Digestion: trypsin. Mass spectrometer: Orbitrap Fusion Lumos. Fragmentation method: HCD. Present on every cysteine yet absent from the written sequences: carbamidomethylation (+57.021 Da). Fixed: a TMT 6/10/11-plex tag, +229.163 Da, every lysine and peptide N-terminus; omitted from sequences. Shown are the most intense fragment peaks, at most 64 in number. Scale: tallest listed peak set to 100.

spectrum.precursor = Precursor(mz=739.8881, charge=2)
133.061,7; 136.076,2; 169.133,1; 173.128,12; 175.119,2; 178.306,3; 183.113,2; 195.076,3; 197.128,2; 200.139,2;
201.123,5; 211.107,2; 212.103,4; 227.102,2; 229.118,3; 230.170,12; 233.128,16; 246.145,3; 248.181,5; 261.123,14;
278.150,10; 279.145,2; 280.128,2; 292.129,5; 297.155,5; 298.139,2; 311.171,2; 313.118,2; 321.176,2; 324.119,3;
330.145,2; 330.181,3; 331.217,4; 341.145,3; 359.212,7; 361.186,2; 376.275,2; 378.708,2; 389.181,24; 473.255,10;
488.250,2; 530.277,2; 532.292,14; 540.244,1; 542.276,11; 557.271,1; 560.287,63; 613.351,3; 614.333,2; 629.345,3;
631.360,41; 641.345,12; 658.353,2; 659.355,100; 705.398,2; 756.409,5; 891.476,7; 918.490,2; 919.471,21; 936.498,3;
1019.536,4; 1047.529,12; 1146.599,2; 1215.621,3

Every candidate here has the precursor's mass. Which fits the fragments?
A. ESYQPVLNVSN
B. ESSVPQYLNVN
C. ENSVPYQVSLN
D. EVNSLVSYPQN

Best fit: C

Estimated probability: 0.99
Annotated peaks:
y1 133.061
immonium Y 136.076
VP-CO internal 169.133
SL-CO internal 173.128
SL-H2O internal 183.113
VP internal 197.128
SL internal 201.123
y2-NH3 229.118
intact tag 230.170
PY-CO internal 233.128
y2 246.145
PY internal 261.123
YQ internal 292.129
a1 331.217
b1 359.212
PYQ internal 389.181
b2 473.255
VPYQ internal 488.250
a3 532.292
b3-H2O 542.276
b3 560.287
a4 631.360
b4-H2O 641.345
b4 659.355
b5 756.409
a6 891.476
b6 919.471
a7 1019.536
b7 1047.529
b8 1146.599
b9-H2O 1215.621